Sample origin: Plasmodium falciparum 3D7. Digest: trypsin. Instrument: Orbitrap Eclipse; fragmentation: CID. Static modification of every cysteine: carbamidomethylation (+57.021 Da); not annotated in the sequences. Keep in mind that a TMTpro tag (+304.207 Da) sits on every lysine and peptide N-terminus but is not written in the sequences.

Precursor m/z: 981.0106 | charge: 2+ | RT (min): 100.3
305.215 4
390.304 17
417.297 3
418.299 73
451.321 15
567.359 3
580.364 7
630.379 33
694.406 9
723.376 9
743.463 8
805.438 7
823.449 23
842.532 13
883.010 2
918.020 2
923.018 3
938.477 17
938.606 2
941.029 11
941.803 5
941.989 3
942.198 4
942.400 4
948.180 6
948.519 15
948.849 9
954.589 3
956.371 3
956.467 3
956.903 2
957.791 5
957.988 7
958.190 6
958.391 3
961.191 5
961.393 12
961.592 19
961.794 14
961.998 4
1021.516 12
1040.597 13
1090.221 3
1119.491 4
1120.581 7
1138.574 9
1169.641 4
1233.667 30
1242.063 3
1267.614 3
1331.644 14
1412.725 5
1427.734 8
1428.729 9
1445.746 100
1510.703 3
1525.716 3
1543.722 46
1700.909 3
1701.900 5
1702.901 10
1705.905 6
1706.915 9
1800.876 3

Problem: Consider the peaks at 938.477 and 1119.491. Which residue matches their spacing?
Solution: It works out to 181.014, which fits threonine (T) with phosphorylation (residue mass 181.014).

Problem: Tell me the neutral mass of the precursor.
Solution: It is 1960.007 Da, since (m/z − 1.00728) × 2 gives that value.

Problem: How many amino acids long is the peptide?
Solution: Number of residues: 11.

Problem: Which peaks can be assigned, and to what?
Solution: 451.321 y1 +K; 580.364 y2 +E; 694.406 y3 +N; 823.449 y4 +E; 938.477 y5 +D; 1119.491 y6 +T[Phospho]; 1331.644 y8 +LV; 1543.722 y10 +PD; 418.299 b1 +I; 630.379 b3 +PD; 743.463 b4 +L; 842.532 b5 +V; 1138.574 b7 +T[Phospho]D; 1267.614 b8 +E; 1510.703 b10 +NE; 805.438 y4-H2O; 1021.516 y6-H3PO4; 1233.667 y8-H3PO4; 1445.746 y10-H3PO4; 1525.716 y10-H2O; 723.376 y10-H3PO4 2+; 1040.597 b7-H3PO4; 1169.641 b8-H3PO4; 1412.725 b10-H3PO4; 390.304 a1; 305.215 cleaved tag

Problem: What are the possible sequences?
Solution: IPDLVT[Phospho]DENEK (confidence 99%)

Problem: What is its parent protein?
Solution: ELM2 domain-containing protein (PF3D7_0108500, Q8I257), residues 24 to 34.

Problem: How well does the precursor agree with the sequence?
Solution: Error in ppm: +0.8 (calculated m/z 981.0098).

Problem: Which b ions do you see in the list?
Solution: b1, b3, b4, b5, b7, b8 and b10.